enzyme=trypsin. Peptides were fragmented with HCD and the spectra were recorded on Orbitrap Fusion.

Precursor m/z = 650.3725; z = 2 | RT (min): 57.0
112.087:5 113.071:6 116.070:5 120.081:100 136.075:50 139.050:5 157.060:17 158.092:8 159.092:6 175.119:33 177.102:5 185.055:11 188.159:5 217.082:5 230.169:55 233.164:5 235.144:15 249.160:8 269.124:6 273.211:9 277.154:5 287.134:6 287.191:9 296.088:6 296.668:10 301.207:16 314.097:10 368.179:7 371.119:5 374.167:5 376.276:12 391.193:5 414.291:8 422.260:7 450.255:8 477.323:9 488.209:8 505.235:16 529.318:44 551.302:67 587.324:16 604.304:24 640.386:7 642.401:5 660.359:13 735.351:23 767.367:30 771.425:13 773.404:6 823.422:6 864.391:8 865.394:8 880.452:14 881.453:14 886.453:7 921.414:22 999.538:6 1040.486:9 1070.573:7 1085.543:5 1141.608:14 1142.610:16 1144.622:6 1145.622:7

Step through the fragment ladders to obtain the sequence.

For precursor m/z 650.3725 and charge 2+: neutral mass 1298.730 Da.

y series, C-terminal residue first, counted from water plus a proton (19.018):
y1 376.276: +357.258 = K(+229.16)
y2 477.323: +101.047 = T
y3 640.386: +163.063 = Y
y4 771.425: +131.039 = M
y5 886.453: +115.028 = D
y6 999.538: +113.085 = L/I
Subtracting the last y ion from MH+: 300.20 = A with the terminal +229.16

b ladder, starting at 1.007 for a proton, read from the N-terminus:
b1 301.207: +300.200 = A with the terminal +229.16
b2 414.291: +113.084 = L/I
b3 529.318: +115.027 = D
b4 660.359: +131.041 = M
b5 823.422: +163.063 = Y
From: last b ion; to: whole peptide (MH+ - H2O); difference: 458.31 = possibly K(+229.16) + T

The peptide matched here is [+229.1629]-AIDMYTK[+229.1629]; its mass is calculated as 1298.731 Da. Telling L from I takes more than these masses.

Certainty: 0.99
Peak labels:
m/z 136.075: Imm-Y
m/z 230.169: tag ion
m/z 273.211: a1
m/z 301.207: b1
m/z 376.276: y1
m/z 414.291: b2
m/z 477.323: y2
m/z 529.318: b3
m/z 640.386: y3
m/z 660.359: b4
m/z 771.425: y4
m/z 823.422: b5
m/z 886.453: y5
m/z 999.538: y6